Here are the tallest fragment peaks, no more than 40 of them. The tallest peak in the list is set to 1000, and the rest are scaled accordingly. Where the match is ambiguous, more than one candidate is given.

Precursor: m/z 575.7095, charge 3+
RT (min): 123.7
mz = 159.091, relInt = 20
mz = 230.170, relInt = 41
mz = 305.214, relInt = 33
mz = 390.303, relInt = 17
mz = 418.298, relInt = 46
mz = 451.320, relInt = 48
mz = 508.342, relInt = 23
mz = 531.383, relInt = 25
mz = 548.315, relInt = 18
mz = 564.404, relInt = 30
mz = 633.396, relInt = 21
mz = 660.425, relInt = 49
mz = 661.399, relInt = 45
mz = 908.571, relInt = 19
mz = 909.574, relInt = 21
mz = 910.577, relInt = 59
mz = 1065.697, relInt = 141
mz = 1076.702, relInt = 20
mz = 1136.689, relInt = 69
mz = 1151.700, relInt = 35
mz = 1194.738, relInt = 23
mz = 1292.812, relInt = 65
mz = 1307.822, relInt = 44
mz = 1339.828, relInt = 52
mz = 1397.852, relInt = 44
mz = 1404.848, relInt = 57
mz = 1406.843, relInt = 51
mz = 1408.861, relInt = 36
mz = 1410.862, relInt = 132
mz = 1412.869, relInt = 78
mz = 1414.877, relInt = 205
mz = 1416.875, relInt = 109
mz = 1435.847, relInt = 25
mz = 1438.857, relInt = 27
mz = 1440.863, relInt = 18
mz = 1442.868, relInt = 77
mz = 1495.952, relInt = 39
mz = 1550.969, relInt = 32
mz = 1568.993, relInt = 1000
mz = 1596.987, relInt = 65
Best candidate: none found

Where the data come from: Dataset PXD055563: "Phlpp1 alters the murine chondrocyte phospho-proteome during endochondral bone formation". Sample from Mus musculus. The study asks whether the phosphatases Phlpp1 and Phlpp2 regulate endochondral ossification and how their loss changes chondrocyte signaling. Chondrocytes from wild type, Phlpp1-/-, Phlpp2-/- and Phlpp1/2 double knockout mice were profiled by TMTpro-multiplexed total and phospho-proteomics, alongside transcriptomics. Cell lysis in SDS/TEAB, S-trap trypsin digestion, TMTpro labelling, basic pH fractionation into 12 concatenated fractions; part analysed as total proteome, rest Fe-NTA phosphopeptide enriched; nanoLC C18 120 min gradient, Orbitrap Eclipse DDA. The sample: material: chondrocytes; extract: total protein (unenriched); fraction: 12. Digestion of the proteins employed trypsin.